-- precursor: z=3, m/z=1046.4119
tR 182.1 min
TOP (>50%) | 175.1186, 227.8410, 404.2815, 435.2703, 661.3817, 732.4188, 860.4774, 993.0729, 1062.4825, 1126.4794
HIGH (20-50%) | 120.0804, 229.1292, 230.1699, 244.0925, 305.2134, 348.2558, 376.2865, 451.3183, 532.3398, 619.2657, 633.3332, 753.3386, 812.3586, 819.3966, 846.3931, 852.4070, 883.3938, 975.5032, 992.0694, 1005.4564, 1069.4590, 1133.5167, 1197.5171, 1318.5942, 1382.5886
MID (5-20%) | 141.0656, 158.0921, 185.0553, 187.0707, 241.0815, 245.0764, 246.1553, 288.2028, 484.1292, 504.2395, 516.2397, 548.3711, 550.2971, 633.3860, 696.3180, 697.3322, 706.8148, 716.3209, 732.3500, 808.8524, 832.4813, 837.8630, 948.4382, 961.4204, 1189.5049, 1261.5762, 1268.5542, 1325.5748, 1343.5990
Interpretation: [+304.2071]-VQEAQDS[+79.9663]DS[+79.9663]DSEGGAAGGEADM[+15.9949]DFLR, probability 45%; [+304.2071]-VQEAQDS[+79.9663]DSDS[+79.9663]EGGAAGGEADM[+15.9949]DFLR, probability 40%; [+304.2071]-VQEAQDSDS[+79.9663]DS[+79.9663]EGGAAGGEADM[+15.9949]DFLR, probability 15%
Protein: NAD-dependent protein deacetylase sirtuin-2 (SIRT2, Q8IXJ6)
Position in protein: 17-42
Measured neutral mass: 3136.214 Da
Matched peaks under the best match: [(175.1186, "y1"), (288.2028, "y2"), (435.2703, "y3"), (550.2971, "y4"), (697.3322, "y5"), (812.3586, "y6"), (883.3938, "y7"), (1069.4590, "y9"), (1126.4794, "y10"), (1197.5171, "y11"), (1268.5542, "y12"), (1325.5748, "y13"), (1382.5886, "y14"), (404.2815, "b1"), (532.3398, "b2"), (661.3817, "b3"), (732.4188, "b4"), (860.4774, "b5"), (975.5032, "b6"), (158.0921, "y1-NH3"), (633.3332, "y5-CH4SO"), (819.3966, "y7-CH4SO"), (948.4382, "y8-CH4SO"), (1005.4564, "y9-CH4SO"), (1062.4825, "y10-CH4SO"), (1133.5167, "y11-CH4SO"), (1261.5762, "y13-CH4SO"), (1318.5942, "y14-CH4SO"), (376.2865, "a1"), (633.3860, "a3"), (832.4813, "a5"), (187.0707, "int. EG"), (244.0925, "int. QD"), (120.0804, "immonium F"), (305.2134, "intact tag")]

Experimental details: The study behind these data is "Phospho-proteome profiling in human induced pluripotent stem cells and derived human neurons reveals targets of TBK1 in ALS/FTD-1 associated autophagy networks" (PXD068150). Organism(s): Homo sapiens. Sample details: method: TMTpro 18-plex, Orbitrap HCD MS2. The digesting enzyme was trypsin. The fragments were produced by HCD.